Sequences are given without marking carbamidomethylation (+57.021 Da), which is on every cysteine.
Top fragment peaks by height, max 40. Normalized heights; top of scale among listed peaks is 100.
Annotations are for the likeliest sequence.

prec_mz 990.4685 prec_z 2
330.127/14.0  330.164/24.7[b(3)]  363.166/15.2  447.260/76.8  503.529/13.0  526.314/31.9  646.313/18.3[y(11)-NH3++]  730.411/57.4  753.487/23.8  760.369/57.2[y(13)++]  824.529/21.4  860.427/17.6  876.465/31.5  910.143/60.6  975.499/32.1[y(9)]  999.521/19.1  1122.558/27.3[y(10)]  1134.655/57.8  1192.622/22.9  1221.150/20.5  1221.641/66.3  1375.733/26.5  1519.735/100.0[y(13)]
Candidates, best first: {"TDIMPNWFFAADGLEPR": "very likely, 90%"}
Precursor mass error: -1.2 ppm | Matched intensity: 31% | Species: Nematostella vectensis | Measured neutral mass: 1978.922 Da | Residues the ladder does not order: T1-I3, P5-W7, F9-R17

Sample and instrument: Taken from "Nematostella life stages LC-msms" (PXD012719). Sample from Nematostella vectensis. Digestion of the proteins employed trypsin. Data were collected on Q Exactive. These are deconvoluted peaks, so an ion of higher charge, the precursor included, can appear at its 1+ m/z.